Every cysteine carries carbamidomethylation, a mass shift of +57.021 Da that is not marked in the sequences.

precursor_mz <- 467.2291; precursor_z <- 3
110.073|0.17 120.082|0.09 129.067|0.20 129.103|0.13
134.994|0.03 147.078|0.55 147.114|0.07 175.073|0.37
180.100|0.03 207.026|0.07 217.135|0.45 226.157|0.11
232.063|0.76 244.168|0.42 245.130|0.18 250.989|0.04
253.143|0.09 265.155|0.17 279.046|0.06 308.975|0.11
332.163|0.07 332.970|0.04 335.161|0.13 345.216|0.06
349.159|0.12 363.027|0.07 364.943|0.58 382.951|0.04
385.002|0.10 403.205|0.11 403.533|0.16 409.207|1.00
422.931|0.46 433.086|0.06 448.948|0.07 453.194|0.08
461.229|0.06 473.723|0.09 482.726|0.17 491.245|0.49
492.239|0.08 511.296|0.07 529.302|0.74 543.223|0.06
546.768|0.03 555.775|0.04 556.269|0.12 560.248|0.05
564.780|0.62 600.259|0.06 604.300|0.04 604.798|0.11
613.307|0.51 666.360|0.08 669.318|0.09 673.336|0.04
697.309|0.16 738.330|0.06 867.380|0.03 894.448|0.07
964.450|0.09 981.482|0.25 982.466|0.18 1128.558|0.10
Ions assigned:
- y(1), 147.11
- y(2), 244.17
- y(3), 345.22
- y(5), 529.30
- y(5)++, 265.16
- y(6), 666.36
- y(8), 894.45
- y(9), 981.48
- y(9)++, 491.25
- y(10), 1128.56
- y(10)++, 564.78
- y(11)++, 613.31
- y(11)+++, 409.21
- b(2), 175.07
- y(1)-H2O, 129.10
- y(2)-H2O, 226.16
- y(5)-H2O, 511.30
- y(9)-NH3, 964.45
- y(10)-H2O++, 555.78
- y(10)-NH3++, 556.27
- y(11)-H2O++, 604.30
- y(11)-NH3++, 604.80
- a(2), 147.08
- prec-H2O+++, 461.23
- internal-PF-CO, 217.14
- internal-PF, 245.13
- internal-SPF, 332.16
- internal-PFSNN, 560.25
- internal-PFSNNH, 697.31
- imm(H), 110.07
- imm(F), 120.08
Sequence: SSPFSNNHPSTPK
Confidence: 0.99
Modified residues: none
Chemical formula: C60H90N18O21
Calculated mass: 1398.6528 Da
Cleavages seen: 9 of 12
Order taken from the database: P9-S10

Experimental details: Sample: Homo sapiens. Fragmented by HCD.